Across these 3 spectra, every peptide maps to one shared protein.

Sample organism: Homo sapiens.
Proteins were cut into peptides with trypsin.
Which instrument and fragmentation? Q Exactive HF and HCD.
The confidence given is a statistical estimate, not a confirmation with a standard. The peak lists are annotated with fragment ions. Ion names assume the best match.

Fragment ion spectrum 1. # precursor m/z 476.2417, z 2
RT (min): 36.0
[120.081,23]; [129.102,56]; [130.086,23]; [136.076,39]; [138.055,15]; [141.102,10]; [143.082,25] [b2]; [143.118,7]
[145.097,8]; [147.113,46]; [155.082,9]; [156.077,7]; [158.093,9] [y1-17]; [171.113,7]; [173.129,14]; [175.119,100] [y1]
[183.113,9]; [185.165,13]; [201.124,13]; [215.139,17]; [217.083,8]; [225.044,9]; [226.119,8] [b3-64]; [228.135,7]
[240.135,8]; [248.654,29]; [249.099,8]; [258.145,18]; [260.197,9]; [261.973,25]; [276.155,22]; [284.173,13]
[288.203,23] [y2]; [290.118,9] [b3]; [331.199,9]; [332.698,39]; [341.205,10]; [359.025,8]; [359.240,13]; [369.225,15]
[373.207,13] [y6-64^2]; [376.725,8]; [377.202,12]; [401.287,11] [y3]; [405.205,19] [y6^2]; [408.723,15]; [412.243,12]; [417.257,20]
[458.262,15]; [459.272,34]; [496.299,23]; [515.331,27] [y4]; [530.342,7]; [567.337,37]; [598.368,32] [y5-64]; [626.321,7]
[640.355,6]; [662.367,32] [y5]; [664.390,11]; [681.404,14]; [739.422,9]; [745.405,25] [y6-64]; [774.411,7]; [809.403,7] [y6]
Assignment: AAM(+15.99)M(+15.99)NLLR [confident, 99%]

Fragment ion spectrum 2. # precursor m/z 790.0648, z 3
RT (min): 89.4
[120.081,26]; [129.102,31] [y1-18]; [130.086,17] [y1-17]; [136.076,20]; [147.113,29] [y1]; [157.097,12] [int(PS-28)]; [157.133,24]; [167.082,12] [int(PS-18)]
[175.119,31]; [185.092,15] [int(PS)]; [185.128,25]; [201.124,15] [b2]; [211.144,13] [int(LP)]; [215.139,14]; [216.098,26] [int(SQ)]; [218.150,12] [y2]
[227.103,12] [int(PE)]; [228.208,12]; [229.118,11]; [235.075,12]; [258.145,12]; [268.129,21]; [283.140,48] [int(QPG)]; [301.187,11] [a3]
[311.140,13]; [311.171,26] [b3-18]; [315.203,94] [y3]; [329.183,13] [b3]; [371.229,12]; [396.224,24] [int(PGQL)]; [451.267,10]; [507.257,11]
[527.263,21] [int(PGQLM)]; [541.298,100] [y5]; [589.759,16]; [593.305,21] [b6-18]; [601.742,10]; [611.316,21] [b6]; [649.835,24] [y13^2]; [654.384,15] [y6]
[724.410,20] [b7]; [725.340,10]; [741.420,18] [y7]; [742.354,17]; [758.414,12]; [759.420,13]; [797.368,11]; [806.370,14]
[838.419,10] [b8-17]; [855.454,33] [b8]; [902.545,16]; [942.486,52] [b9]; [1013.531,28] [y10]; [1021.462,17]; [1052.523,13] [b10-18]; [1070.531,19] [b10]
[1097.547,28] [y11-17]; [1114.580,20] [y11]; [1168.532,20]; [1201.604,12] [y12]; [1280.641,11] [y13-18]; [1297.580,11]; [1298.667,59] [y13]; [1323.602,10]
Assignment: LSQPGQLMSQPSTASNSLPEPAK [confident, 99%]
Probable co-eluting peptide: ALVEFTNSPDC(+57.02)LSK [z=2] - 185.128: b2, 507.257: y4, 806.370: y7, 1021.462: y9, 1168.532: y10, 1297.580: y11

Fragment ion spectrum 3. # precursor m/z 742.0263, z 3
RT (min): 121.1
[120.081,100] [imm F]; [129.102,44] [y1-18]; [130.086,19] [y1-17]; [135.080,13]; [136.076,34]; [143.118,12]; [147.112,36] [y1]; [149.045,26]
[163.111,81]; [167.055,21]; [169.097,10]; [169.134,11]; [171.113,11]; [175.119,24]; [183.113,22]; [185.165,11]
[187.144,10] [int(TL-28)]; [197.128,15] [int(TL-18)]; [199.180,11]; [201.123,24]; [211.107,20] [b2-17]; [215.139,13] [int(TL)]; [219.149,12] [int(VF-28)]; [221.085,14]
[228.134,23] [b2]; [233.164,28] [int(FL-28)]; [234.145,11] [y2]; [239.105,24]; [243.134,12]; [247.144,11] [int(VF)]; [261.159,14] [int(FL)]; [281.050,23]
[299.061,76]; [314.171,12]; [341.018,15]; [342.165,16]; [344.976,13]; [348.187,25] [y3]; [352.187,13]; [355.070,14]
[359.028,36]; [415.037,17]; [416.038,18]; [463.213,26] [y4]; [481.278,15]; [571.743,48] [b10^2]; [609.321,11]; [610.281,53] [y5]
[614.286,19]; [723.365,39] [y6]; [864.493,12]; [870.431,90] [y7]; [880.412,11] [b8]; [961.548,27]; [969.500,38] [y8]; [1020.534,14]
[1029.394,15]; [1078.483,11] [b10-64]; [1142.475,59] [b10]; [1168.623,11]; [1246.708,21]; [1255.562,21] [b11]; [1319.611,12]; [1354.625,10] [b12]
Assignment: LNEGHTLDM(+15.99)DLVFLFDNSK [confident, 99%]

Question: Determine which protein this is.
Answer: Inhibitor of nuclear factor kappa-B kinase subunit beta (IKBKB, O14920).

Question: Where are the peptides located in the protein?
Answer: LNEGHTLDMDLVFLFDNSK (376-394), AAMMNLLR (453-460), LSQPGQLMSQPSTASNSLPEPAK (681-703).

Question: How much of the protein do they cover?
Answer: 50 out of 756 residues (7%).